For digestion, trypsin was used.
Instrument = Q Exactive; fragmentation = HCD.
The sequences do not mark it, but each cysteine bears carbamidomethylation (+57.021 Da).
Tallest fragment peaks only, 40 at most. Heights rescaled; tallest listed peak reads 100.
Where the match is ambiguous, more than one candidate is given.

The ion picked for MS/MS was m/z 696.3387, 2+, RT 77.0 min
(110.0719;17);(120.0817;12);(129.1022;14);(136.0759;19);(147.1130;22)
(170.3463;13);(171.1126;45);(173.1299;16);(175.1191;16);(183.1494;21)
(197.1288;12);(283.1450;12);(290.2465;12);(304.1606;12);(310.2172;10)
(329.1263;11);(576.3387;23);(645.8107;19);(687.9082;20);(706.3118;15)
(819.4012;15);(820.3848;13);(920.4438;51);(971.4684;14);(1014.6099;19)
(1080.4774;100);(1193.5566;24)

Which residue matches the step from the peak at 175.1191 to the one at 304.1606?
The separation is 129.0415, consistent with glutamate (E) at residue mass 129.0426.

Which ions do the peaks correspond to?
175.1191 = y1; 304.1606 = y2; 706.3118 = y5; 819.4012 = y6; 920.4438 = y7; 1080.4774 = y8; 1193.5566 = y9; 645.8107 = y10 2+; 171.1126 = a2

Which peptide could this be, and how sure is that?
#1 TPLCTLCLEER (99%)

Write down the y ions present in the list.
y1, y2, y5, y6, y7, y8, y9 and y10.

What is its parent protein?
Peroxisome biogenesis factor 10 (Pex10, B1AUE5), residues 268 to 278.